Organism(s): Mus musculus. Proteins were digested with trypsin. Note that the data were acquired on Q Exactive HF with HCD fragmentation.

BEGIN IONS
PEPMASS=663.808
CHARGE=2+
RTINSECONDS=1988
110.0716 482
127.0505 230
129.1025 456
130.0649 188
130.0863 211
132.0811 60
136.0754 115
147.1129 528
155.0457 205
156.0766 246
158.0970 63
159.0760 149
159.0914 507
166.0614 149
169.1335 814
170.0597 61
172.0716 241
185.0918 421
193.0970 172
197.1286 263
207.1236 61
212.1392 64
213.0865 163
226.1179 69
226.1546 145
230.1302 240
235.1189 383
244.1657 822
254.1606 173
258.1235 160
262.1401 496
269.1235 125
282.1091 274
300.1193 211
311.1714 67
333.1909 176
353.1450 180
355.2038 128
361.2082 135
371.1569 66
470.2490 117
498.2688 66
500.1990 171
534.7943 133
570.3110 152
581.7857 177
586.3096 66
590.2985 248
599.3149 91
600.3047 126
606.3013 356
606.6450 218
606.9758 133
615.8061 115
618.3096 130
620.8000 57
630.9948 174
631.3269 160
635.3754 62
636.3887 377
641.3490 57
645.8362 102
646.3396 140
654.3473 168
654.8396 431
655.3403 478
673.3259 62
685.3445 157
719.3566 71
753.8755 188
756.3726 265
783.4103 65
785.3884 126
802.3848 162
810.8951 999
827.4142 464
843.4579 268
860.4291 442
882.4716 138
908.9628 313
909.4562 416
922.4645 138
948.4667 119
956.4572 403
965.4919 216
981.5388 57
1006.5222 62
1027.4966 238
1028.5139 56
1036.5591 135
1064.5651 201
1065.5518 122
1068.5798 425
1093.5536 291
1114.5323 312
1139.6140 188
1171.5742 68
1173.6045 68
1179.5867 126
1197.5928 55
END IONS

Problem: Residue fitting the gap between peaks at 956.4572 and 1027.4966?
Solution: The step is 71.0394; alanine (A) has residue mass 71.0371 and matches it.

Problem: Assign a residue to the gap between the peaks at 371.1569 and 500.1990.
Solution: Delta = 129.0421; match: glutamate (E) (residue mass 129.0426).

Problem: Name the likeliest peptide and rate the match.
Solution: DPSAEAANTHWK 99%

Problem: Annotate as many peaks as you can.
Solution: immonium H (110.0716) | y1-H2O (129.1025) | y1-NH3 (130.0863) | y1 (147.1129) | immonium W (159.0914) | a2 (185.0918) | b2 (213.0865) | b3-H2O (282.1091) | b3 (300.1193) | y2 (333.1909) | b4-H2O (353.1450) | b4 (371.1569) | y3 (470.2490) | b5 (500.1990) | y11 2+ (606.3013) | y5 (685.3445) | y6 (756.3726) | y7 (827.4142) | y8 (956.4572) | y9 (1027.4966) | y10 (1114.5323)

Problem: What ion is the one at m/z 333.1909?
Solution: Identity of m/z 333.1909: y2 - the last 2 residues (WK), charge 1+.